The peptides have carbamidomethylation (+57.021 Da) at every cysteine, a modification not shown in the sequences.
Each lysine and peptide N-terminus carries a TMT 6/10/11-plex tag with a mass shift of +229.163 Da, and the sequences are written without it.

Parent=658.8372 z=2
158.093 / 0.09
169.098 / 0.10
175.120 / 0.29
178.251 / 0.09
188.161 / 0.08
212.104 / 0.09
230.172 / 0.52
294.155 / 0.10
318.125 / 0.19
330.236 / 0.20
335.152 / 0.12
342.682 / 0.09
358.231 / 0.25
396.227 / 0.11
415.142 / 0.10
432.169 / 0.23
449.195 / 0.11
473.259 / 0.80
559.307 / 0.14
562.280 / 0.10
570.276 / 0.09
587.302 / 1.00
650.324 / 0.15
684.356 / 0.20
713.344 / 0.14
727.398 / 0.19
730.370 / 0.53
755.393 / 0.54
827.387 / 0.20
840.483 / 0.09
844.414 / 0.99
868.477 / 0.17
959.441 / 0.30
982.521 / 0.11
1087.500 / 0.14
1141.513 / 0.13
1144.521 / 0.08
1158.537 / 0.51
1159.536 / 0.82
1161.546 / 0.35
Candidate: QDNPALNCR (near certain)
Calculated mass: 1315.6506 Da
Precursor error: +7.0 ppm
Intensity explained: 76%
Backbone bonds with an ion: 8 of 8
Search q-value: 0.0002
Observed mass: 1315.660 Da
Order taken from the database: none
Peak labels: {"158.093": "y1-17", "169.098": "internal-PA", "175.120": "y1", "212.104": "internal-NP", "230.172": "tag ion", "318.125": "y2-17", "330.236": "a1", "335.152": "y2", "358.231": "b1", "396.227": "internal-NPAL", "432.169": "y3-17", "449.195": "y3", "473.259": "b2", "559.307": "a3", "562.280": "y4", "570.276": "b3-17", "587.302": "b3", "650.324": "parent-17^2+", "684.356": "b4", "713.344": "y6-17", "727.398": "a5", "730.370": "y6", "755.393": "b5", "827.387": "y7-17", "840.483": "a6", "844.414": "y7", "868.477": "b6", "959.441": "y8", "982.521": "b7"}

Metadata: Species: Desulfitobacterium hafniense DCB-2. Experimental condition: strain: DCB-2; material: cells; extract: OFF-Gel peptide fraction; fraction: 07. The digesting enzyme was trypsin. The measurements used Orbitrap Fusion Lumos as the mass spectrometer and HCD for fragmentation.